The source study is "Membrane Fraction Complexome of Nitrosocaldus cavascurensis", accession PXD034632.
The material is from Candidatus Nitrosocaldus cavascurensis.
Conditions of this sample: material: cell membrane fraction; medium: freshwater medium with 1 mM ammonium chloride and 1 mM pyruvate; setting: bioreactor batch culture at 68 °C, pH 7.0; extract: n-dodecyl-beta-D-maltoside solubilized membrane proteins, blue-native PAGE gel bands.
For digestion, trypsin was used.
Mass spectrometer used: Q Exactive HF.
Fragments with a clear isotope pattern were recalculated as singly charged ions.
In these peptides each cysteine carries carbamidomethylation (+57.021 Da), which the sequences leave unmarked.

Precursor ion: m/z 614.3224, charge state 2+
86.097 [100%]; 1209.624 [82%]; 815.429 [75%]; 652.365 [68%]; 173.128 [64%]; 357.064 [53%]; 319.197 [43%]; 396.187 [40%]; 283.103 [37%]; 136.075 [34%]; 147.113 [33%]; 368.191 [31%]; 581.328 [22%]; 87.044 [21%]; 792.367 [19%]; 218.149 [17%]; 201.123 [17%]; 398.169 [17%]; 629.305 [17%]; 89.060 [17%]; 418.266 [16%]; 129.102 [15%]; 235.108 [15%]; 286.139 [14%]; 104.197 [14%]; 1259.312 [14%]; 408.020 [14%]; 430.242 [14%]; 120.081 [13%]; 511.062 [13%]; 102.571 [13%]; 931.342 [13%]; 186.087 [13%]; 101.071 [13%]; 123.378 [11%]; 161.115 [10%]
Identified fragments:
147.113	y1
218.149	y2
319.197	y3
418.266	y4
581.328	y5
652.365	y6
815.429	y7
186.087	b2
129.102	y1-H2O
201.123	y2-NH3
283.103	b4-NH3
396.187	b5-NH3
629.305	b7-H2O
792.367	b8-H2O
101.071	a1
235.108	YA internal
398.169	YAY internal
86.097	immonium L/I
136.075	immonium Y
Match: QGGGLYAYVTAK [confident]
Molecular formula: C56H86N14O17 | Theoretical neutral mass: 1226.6295 Da | Precursor mass error: +0.6 ppm | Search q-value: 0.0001 | Protein match: YNCE-like beta-propeller domain-containing protein (NCAV_0415, A0A2K5APS5)